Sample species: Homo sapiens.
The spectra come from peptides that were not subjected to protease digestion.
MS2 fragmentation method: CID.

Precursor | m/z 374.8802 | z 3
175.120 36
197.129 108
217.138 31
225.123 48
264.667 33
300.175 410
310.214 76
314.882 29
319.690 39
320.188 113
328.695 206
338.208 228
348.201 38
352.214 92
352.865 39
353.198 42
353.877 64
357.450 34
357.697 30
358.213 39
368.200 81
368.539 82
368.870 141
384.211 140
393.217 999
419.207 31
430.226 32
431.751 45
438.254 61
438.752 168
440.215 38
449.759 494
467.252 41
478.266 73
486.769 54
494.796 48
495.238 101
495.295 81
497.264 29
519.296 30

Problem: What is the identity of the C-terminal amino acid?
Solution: Arginine, symbol R.

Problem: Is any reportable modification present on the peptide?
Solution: Yes, the peptide bears cyclisation to pyroglutamate on the N-terminus.

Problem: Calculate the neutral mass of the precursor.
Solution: The value is 1121.619 Da, the product of (m/z − 1.00728) and 3.

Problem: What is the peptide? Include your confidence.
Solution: [-17.0265]-QILEQPKQR (0.98)

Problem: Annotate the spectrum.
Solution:
  175.120 y1
  197.129 a2
  225.123 b2
  264.667 y4++
  300.175 y7+++
  310.214 a3
  328.695 y5++
  338.208 b3
  384.211 y6-H2O++
  393.217 y6++
  449.759 y7++
  467.252 b4